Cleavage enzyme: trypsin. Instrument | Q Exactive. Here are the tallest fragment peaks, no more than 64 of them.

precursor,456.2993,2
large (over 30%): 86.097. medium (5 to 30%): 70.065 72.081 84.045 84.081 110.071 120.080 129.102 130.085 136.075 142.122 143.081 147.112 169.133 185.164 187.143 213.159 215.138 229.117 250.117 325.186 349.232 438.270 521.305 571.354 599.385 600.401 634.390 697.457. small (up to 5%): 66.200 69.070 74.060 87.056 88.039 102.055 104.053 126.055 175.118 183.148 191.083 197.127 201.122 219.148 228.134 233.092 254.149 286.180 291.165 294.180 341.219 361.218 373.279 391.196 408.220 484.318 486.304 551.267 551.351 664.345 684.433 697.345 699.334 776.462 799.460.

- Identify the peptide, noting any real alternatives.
  ITPVQLLK
Estimated probability: 95%
Lower-ranked matches: n/a

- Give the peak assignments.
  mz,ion
70.07,P immonium
72.08,V immonium
74.06,T immonium
84.05,Q-NH3 immonium
84.08,K-NH3 immonium
86.10,L/I immonium
129.10,y1-H2O
130.09,y1-NH3
147.11,y1
187.14,a2
197.13,b2-H2O
215.14,b2
228.13,internal VQ
294.18,b3-H2O
325.19,internal PVQ
341.22,internal VQL
349.23,y6 2+
373.28,y3
438.27,internal PVQL
521.31,b5-H2O
551.35,internal PVQLL
600.40,y5
634.39,b6-H2O
697.46,y6
Apparently also in the isolation window: IDIPISVR (2+, m/z 456.78): y1 175.12, b2 229.12, y3 361.22, y5 571.35, y6 684.43, y7 799.46